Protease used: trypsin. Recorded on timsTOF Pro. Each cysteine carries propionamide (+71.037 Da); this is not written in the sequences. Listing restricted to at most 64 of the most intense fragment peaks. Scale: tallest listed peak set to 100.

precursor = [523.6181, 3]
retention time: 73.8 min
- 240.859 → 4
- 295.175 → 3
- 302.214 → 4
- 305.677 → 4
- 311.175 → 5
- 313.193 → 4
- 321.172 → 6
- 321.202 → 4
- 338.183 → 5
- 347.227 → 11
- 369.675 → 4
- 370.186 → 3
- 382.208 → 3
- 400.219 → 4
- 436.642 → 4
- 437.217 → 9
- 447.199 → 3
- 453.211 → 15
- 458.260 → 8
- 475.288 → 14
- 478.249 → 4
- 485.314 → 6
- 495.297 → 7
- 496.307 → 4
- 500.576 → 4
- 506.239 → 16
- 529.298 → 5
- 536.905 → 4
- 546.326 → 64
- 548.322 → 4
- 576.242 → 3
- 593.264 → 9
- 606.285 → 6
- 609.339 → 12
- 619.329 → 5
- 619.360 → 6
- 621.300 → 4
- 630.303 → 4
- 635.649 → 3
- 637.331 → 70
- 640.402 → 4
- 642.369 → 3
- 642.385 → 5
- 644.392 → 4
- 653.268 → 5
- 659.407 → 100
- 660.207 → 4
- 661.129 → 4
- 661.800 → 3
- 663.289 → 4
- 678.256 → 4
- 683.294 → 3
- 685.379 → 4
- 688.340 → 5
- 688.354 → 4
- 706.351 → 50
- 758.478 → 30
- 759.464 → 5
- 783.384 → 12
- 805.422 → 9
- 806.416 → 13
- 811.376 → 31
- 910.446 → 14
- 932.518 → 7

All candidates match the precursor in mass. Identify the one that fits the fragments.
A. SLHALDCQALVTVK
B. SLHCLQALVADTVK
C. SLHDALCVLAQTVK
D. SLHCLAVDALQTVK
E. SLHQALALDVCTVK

Choice C, SLHDALCVLAQTVK.

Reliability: 99%
Fragment ions: y6 (659.41), b6 (637.33), y5 (546.33), b7 (811.38), y7 (758.48), b5-H2O (506.24), b4 (453.21), b8 (910.45), y4 (475.29), a7 (783.38), a6 (609.34), y3 (347.23), internal LHDA (437.22), y4-NH3 (458.26), y8 (932.52), y6-NH3 (642.39), b3 (338.18), y5-NH3 (529.30), internal AQTV (400.22), y6-H2O++ (321.20)